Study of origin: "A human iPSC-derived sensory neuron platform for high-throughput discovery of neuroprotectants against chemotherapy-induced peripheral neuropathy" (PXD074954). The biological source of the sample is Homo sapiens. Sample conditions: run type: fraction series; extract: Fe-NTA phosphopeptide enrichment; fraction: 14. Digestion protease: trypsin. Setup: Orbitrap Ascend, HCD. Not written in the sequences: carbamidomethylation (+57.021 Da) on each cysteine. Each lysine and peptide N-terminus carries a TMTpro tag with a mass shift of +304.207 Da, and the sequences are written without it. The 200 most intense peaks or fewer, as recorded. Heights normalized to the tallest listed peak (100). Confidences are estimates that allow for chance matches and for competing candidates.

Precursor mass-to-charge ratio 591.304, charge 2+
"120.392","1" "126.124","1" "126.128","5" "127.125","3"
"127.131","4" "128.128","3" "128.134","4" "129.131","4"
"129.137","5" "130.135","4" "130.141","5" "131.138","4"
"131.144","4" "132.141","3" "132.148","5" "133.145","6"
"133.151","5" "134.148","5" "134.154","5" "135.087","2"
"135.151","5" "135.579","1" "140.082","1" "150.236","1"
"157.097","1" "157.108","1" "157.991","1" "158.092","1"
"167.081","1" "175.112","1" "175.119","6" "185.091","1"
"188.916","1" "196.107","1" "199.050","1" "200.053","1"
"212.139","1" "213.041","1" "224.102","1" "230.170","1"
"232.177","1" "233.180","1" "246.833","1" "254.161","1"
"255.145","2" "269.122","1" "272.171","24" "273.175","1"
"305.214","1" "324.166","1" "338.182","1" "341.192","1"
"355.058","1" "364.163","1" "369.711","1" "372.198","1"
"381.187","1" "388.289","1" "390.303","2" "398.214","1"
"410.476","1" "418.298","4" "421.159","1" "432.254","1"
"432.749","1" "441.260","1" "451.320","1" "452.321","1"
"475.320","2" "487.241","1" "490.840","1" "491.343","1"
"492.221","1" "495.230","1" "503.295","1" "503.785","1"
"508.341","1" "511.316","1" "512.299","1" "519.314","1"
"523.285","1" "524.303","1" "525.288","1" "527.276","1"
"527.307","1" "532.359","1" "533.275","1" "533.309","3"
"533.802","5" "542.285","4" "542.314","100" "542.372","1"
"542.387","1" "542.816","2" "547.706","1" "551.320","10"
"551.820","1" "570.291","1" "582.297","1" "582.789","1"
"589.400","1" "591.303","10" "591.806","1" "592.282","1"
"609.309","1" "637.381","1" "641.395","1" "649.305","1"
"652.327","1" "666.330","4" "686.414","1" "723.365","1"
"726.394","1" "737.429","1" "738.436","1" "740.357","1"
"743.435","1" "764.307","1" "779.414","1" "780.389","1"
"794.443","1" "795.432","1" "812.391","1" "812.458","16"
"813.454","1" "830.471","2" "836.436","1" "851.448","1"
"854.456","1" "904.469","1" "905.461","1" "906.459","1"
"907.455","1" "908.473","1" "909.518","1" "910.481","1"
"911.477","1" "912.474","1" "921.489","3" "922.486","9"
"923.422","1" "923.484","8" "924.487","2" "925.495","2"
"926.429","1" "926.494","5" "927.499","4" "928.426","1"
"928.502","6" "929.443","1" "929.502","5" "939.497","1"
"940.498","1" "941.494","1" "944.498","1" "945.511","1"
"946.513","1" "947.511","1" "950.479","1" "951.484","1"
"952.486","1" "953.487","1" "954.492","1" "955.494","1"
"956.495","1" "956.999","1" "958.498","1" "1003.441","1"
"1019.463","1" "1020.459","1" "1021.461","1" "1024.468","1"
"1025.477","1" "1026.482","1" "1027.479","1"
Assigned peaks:
reporter ion	126.12
reporter ion	126.13
reporter ion	127.13
reporter ion	127.13
reporter ion	128.13
reporter ion	128.13
reporter ion	129.13
reporter ion	129.14
reporter ion	130.14
reporter ion	130.14
reporter ion	131.14
reporter ion	131.14
reporter ion	132.14
reporter ion	132.15
reporter ion	133.15
reporter ion	133.15
reporter ion	134.15
reporter ion	134.15
reporter ion	135.15
y1-H2O	157.11
y1-NH3	158.09
y1	175.12
y2-H2O	254.16
y2-NH3	255.15
internal GPN	269.12
y2	272.17
y2 isotope	273.18
intact tag	305.21
y3-H3PO4	341.19
a1	390.30
y4-H3PO4	398.21
b1	418.30
y3-H2O	421.16
b2	475.32
parent-H3PO4++	542.31
parent-H3PO4++ isotope	542.82
parent-H2O++	582.30
parent-NH3++	582.79
parent++	591.30
parent++ isotope	591.81
y6-H3PO4	609.31
y7-H3PO4	666.33
b4	686.41
b5	743.44
y7	764.31
b6-H3PO4	812.46
b6-H3PO4 isotope	813.45
Best candidate: LGPNGS[+79.9663]PR (prob. 0.99)
Share of listed intensity explained: 69%; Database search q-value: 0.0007; Order not fixed by the main ion series: P3-N4